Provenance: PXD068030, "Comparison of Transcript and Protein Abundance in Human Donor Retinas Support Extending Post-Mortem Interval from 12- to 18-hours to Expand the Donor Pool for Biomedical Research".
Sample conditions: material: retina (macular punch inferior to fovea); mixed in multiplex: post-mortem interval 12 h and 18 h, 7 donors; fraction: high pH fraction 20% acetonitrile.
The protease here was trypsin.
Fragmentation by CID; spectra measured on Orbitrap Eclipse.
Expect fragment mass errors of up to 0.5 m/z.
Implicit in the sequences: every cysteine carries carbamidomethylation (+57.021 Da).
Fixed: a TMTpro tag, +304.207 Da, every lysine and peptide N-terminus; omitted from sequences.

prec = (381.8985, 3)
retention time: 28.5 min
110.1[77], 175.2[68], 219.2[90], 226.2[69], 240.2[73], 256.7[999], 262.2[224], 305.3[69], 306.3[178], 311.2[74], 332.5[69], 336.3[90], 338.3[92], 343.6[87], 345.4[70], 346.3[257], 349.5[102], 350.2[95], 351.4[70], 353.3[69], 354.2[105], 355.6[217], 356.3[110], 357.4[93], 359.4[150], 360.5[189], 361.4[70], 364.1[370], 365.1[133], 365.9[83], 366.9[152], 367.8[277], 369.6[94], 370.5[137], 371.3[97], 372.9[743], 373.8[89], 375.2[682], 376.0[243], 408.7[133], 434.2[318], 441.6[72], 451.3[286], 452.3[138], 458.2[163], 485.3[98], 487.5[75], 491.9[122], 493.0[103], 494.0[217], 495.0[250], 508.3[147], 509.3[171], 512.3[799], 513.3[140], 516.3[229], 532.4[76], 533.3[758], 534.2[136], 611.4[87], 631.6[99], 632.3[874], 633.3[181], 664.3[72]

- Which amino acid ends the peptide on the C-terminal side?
  R, arginine.

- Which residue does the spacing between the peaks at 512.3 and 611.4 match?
  A gap of 99.1 fits valine (V), residue mass 99.1.

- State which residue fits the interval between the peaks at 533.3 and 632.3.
  The match is valine (V): gap 99.0, residue mass 99.1.

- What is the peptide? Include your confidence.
  EVVHLSR [99%]

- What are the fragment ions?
  256.7 y4++; 632.3 b3; 512.3 y4; 533.3 b2; 375.2 y3; 434.2 b1; 376.0 y3 iso1; 262.2 y2; 633.3 b3 iso1; 306.3 y5++; 513.3 y4 iso1; 534.2 b2 iso1; 485.3 b6++; 611.4 y5; 110.1 imm. H; 175.2 y1

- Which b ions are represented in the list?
  b1, b2, b3 and b6.

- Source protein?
  Threonine synthase-like 2 (THNSL2, Q86YJ6), residues 88 to 94.